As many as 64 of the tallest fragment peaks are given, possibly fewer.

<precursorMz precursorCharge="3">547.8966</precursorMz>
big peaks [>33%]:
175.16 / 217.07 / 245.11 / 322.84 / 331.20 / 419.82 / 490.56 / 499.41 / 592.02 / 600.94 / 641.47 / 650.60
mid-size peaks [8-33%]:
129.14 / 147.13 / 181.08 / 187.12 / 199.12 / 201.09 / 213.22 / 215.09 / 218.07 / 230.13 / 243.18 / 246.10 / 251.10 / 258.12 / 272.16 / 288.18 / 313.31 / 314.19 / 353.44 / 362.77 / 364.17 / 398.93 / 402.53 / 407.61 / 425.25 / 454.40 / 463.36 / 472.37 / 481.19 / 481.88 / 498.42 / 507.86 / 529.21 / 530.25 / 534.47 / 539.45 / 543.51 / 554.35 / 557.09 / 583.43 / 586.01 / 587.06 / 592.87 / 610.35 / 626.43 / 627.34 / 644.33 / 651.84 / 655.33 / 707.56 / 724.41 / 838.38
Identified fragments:
y1 175.16
y2 331.20
y5 644.33
y5 2+ 322.84
y9 2+ 557.09
y10 2+ 592.02
b2 245.11
b5 530.25
y5-NH3 627.34
y8-H3PO4 2+ 472.37
y9-H3PO4 2+ 507.86
y10-H3PO4 2+ 543.51
y12-H3PO4 2+ 650.60
a2 217.07
b10-H3PO4 2+ or b9 2+ 499.41
Call: DEVDAAEST(ph)PTDRR (very likely, 85%) or DEVDAAES(ph)TPTDRR (long shot, 15%)
Modifications: phosphorylation on T9
Theoretical neutral mass: 1640.6679 Da
Precursor error: +0.0 ppm
Matched intensity: 39%
Protein: Band 4.1-like protein 3 (Epb41l3, Q9WV92)
Precursor neutral mass: 1640.668 Da
Order not shown by the fragments: D1-E2, V3-D4, A6-T9, P10-D12

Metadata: Species sampled: Mus musculus. Spectra were acquired on Orbitrap Fusion Lumos. Fragments were measured at unit resolution, so match them within 0.5 m/z.